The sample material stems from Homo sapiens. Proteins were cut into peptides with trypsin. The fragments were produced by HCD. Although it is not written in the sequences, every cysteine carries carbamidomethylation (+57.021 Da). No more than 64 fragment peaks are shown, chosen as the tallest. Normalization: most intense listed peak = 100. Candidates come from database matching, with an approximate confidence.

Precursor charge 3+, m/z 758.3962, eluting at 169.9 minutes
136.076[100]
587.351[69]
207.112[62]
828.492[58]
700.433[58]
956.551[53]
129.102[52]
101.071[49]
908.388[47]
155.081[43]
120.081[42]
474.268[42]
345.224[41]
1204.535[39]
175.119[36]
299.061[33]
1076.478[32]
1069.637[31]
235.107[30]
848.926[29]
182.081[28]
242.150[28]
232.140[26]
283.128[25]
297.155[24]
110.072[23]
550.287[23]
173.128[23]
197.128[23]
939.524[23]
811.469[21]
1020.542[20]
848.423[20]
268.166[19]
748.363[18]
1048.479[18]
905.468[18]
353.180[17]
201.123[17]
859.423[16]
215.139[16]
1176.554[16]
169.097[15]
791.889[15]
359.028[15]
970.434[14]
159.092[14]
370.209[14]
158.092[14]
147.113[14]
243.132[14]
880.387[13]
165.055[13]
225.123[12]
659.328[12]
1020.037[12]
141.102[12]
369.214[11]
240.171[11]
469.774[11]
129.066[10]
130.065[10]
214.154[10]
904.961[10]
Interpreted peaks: 136.076 imm Y, 587.351 y5, 207.112 a2, 828.492 y7, 700.433 y6, 956.551 y8, 101.071 imm Q, 908.388 b7, 474.268 y4, 345.224 y3, 1204.535 b10, 175.119 y1, 1076.478 b9, 1069.637 y9, 235.107 b2, 242.150 internal QL, 232.140 y2, 297.155 internal PAQ, 939.524 y8-NH3, 811.469 y7-NH3, 1020.542 y17²⁺ M+1, 748.363 b6, 215.139 internal LE-CO, 169.097 internal PA, 370.209 internal QLQ, 158.092 y1-NH3, 243.132 internal LE, 225.123 internal LE-H2O, 1020.037 y17²⁺, 141.102 internal PA-CO, 469.774 y8-H2O²⁺, 214.154 internal QL-CO
Peptide: AYLERDCPAQLQQLLELGR
Posterior probability: 0.99
Close rivals: none close
Modifications: only the fixed ones
Molecular formula: C98H161N29O31S
Matched intensity: 62%
Backbone bonds with an ion: 13 of 18
Protein match: Hereditary hemochromatosis protein (HFE, Q30201)
Residues: 181-199
Observed mass: 2272.167 Da
Residues whose order the peaks leave open: A1-Y2, L3-D6, P8-A9